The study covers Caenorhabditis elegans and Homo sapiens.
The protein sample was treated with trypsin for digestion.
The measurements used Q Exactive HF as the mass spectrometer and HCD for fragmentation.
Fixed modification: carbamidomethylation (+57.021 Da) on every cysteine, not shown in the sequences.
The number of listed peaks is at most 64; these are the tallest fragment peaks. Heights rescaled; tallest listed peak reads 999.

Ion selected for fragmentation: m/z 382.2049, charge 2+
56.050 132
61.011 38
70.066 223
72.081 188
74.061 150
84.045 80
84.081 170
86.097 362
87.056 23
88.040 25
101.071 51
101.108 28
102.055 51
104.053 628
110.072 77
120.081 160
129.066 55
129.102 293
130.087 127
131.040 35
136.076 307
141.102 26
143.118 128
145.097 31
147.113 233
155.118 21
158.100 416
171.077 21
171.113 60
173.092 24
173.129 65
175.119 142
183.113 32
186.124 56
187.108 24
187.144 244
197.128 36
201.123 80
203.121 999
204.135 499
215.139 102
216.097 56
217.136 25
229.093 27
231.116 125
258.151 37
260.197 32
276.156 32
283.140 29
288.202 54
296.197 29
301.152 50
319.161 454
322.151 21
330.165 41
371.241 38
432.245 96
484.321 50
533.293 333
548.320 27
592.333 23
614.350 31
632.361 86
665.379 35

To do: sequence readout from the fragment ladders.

The uncharged mass of the precursor at m/z 382.2049 (2+) is 762.395 Da.

y series, C-terminal residue first, counted from water plus a proton (19.018):
y1 147.113: +128.095 = K
y2 204.135: +57.022 = G
y3 319.161: +115.026 = D
y4 432.245: +113.084 = L/I
y5 533.293: +101.048 = T
y6 632.361: +99.068 = V
Last y ion to whole peptide (MH+): 131.04 = M

Match = MVTIDGK, mass (calc.) = 762.395 Da. The mass differences alone cannot distinguish L from I.

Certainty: confident
Peaks accounted for: y1 = 147.113, y2 = 204.135, y3 = 319.161, y4 = 432.245, y5 = 533.293, y6 = 632.361, b2 = 231.116, y1-18 = 129.102, y1-17 = 130.087, y2-18 = 186.124, y2-17 = 187.108, y3-18 = 301.152, y6-18 = 614.350, a2 = 203.121, internal-VT-28 = 173.129, internal-VT-18 = 183.113, internal-TI-28 = 187.144, internal-TI-18 = 197.128, internal-VT = 201.123, internal-TI = 215.139, internal-TID = 330.165, Imm-V = 72.081, Imm-T = 74.061, Imm-K-17 = 84.081, Imm-L/I = 86.097, Imm-D = 88.040, Imm-K = 101.108, Imm-M = 104.053